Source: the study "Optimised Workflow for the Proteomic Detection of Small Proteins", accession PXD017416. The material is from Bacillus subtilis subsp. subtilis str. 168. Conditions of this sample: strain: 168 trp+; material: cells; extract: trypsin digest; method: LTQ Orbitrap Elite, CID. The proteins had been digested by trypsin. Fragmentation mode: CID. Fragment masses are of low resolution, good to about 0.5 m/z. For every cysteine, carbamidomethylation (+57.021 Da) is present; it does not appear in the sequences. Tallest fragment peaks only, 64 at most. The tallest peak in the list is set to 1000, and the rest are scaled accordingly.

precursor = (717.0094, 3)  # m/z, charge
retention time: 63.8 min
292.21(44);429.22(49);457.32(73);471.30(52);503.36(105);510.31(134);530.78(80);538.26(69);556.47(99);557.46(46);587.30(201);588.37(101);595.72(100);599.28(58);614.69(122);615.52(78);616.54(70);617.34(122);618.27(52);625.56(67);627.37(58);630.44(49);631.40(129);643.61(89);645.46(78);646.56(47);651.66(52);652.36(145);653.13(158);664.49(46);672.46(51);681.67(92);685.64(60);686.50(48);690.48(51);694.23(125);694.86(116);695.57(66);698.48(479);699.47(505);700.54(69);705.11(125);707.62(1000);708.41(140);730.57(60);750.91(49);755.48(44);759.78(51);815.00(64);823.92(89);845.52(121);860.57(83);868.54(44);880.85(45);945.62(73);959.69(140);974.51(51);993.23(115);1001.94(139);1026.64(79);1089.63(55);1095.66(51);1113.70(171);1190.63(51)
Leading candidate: GIEKDDTTVTDEDVQNELK (prob. 99%)
PTMs: none
Formula: C88H145N23O39
Precursor mass error: -0.3 ppm
Intensity explained: 30%
Cleavages seen: 11 of 18
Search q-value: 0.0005
Protein's organism: Bacillus subtilis
Neutral mass: 2148.006 Da
Residues the ladder does not order: I2-T8, N16-E17
Fragment annotation: y4 503.36; y5 631.40; y6 730.57; y7 845.52; y8 974.51; y9 1089.63; y10 1190.63; y10 2+ 595.72; y11 2+ 645.46; y18 3+ 698.48; b8 860.57; b9 959.69; b10 2+ 530.78; b12 2+ 653.13; b15 2+ 823.92; b17 2+ 945.62; b18 2+ 1001.94; b18-H2O 2+ 993.23